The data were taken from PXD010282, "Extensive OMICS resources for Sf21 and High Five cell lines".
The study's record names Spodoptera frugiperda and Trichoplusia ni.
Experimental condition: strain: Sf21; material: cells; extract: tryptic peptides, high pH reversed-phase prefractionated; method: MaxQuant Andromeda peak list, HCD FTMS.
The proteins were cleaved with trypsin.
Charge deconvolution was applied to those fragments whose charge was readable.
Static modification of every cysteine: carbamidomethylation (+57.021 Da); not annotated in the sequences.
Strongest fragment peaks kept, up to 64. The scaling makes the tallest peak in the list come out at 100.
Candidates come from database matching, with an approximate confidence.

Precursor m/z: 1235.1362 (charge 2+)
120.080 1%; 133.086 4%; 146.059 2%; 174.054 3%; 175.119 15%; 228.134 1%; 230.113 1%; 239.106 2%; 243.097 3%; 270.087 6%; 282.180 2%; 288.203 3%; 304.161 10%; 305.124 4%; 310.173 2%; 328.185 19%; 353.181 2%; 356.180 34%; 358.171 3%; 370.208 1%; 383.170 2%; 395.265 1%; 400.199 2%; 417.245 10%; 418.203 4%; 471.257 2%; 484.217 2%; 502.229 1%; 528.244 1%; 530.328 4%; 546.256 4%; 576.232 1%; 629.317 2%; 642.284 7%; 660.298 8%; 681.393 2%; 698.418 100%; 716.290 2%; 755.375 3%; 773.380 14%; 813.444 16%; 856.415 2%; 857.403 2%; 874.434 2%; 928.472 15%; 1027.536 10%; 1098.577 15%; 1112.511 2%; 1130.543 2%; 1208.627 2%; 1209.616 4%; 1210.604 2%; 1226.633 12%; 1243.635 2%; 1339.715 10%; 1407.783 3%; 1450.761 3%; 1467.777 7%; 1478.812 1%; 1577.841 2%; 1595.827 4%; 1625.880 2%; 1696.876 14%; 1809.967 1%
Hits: {"VDIW[Dioxidation]NITQQLQAVDDPALLER": "90%"}
Modifications: dioxidation on W4
Error: +1.3 ppm
Bond coverage: 17 of 20
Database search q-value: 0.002
From protein: Glutamate-rich WD repeat-containing protein 1 (LOC118272606, A0A2H1WZA0)
Location: 176-196
Taxon: Spodoptera frugiperda
Precursor neutral mass: 2468.258 Da
Stretches of unproven order: V1-I3, P16-A17
Fragment annotation:
175.119 → y(1)
304.161 → y(2)
417.245 → y(3)
530.328 → y(4)
698.418 → y(6)
813.444 → y(7)
928.472 → y(8)
1027.536 → y(9)
1098.577 → y(10)
1226.633 → y(11)
1339.715 → y(12)
1467.777 → y(13)
1595.827 → y(14)
1696.876 → y(15)
1809.967 → y(16)
328.185 → b(3)
546.256 → b(4)
660.298 → b(5)
773.380 → b(6)
874.434 → b(7)
1130.543 → b(9)
1243.635 → b(10)
681.393 → y(6)-NH3
1208.627 → y(11)-H2O
1209.616 → y(11)-NH3
1450.761 → y(13)-NH3
310.173 → b(3)-H2O
528.244 → b(4)-H2O
642.284 → b(5)-H2O
755.375 → b(6)-H2O
856.415 → b(7)-H2O
857.403 → b(7)-NH3
228.134 → internal-NI
230.113 → internal-TQ
282.180 → internal-PAL
358.171 → internal-TQQ
370.208 → internal-QQL
395.265 → internal-PALL
471.257 → internal-ITQQ